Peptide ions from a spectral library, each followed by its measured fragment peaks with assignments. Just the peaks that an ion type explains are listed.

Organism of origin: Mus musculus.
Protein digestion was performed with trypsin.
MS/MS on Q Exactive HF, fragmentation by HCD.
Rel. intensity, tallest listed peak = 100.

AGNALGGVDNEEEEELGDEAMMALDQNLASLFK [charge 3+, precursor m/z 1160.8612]
102.055	22	immonium E
104.053	19	immonium M
120.081	14	immonium F
129.102	22	y1-H2O
130.086	31	y1-NH3
147.112	55	y1
173.055	22	int. GD
201.086	20	int. EA
203.084	17	int. AM
241.082	10	int. EE-H2O
243.108	31	b3
244.092	10	int. NE
245.076	27	int. DE
259.092	21	int. EE
263.087	12	int. MM
276.170	10	y2-H2O
286.139	15	int. LGD
294.180	82	y2
302.097	23	int. GDE
314.145	48	b4
316.114	18	int. DEA
334.124	16	int. AMM
356.191	9	int. QNL
373.134	21	int. NEE
399.234	22	a5
407.264	30	y3
410.202	34	b5-NH3
415.181	23	int. ELGD
427.229	44	b5
467.225	10	b6-NH3
471.218	14	int. LDQN
484.250	10	b6
494.296	97	y4
524.243	12	b7-NH3
565.333	52	y5
623.312	44	b8-NH3
640.339	24	b8
678.417	22	y6
755.367	14	b9
792.459	35	y7
903.494	19	y8-NH3
920.518	36	y8
998.453	13	b11
1035.544	100	y9
1127.494	18	b12
1148.628	83	y10
1219.665	83	y11
1256.534	14	b13
1350.705	47	y12
1385.575	13	b14
1481.748	20	y13
1514.621	25	b15
1552.781	10	y14
1627.711	9	b16
Confidence: confident